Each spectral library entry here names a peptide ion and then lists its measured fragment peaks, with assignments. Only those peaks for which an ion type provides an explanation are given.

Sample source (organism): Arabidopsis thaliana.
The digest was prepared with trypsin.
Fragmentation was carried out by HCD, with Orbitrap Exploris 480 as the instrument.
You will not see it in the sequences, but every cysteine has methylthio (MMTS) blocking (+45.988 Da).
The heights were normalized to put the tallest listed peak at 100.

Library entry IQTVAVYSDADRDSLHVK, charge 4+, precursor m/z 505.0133
{129.103, 10} y1-H2O
{130.086, 6} y1-NH3
{136.076, 100} imm(Y)
{147.113, 12} y1
{173.129, 16} int(TV-CO)
{201.124, 63} int(TV)
{242.151, 15} b2
{246.182, 15} y2
{272.161, 7} int(TVA)
{325.188, 6} b3-H2O
{343.199, 8} b3
{400.220, 8} int(QTVA)
{424.257, 6} b4-H2O
{495.293, 11} b5-H2O
{513.304, 14} b5
{520.779, 15} y9++
{578.292, 19} y10++
{594.362, 5} b6-H2O
{621.809, 55} y11++
{694.336, 8} y12-H2O++
{703.341, 42} y12++
{752.873, 6} y13++
{788.393, 11} y14++
Confidence in the match: 99%

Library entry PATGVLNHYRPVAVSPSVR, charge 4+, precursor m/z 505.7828
{141.103, 85} a2
{169.098, 45} b2
{175.120, 31} y1
{229.641, 48} y4++
{258.146, 20} int(TGV)
{273.156, 12} y5++
{327.167, 17} b4
{361.220, 24} y3
{398.241, 14} a5
{426.236, 25} b5
{456.591, 16} y12+++
{458.273, 100} y4
{459.587, 12} b13+++
{459.922, 13} b13+++ isotope
{532.301, 12} y14+++
{534.321, 16} y10++
{545.306, 79} y5
{584.330, 20} y16+++
{615.853, 67} y11++
{618.013, 42} y17+++
{641.692, 26} y18+++
{644.375, 23} y6
{653.360, 24} b7
{680.370, 15} b13-NH3++
{684.383, 67} y12++
{688.878, 46} b13++
{715.414, 17} y7
{741.404, 83} y13++
{789.435, 13} y14-NH3++
{797.947, 79} y14++
{875.992, 46} y16++
{911.534, 27} y9
Confidence in the match: 99%

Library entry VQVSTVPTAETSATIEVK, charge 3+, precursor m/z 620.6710
{147.113, 19} y1
{171.113, 16} int(PT-CO)
{173.092, 11} int(TA)
{181.098, 23} int(PT-H2O)
{199.108, 20} int(PT)
{201.088, 10} int(AE)
{211.108, 26} b2-NH3
{228.135, 100} b2
{246.182, 22} y2
{252.135, 23} int(PTA-H2O)
{270.146, 46} int(PTA)
{288.156, 10} int(VST)
{327.203, 29} b3
{357.214, 10} y3-H2O
{369.214, 20} int(VPTA)
{375.225, 15} y3
{387.225, 10} int(VSTV)
{399.188, 22} int(PTAE)
{488.309, 12} y4
{497.273, 23} b5-H2O
{515.284, 14} b5
{589.357, 28} y5
{596.342, 26} b6-H2O
{614.352, 28} b6
{614.826, 20} y12-H2O++
{623.831, 21} y12++
{660.394, 29} y6
{747.426, 50} y7
{848.474, 58} y8
{959.504, 9} y9-H2O
{977.517, 30} y9
{1048.555, 27} y10
{1149.602, 16} y11
{1228.645, 34} y12-H2O
{1246.657, 20} y12
Confidence in the match: 99%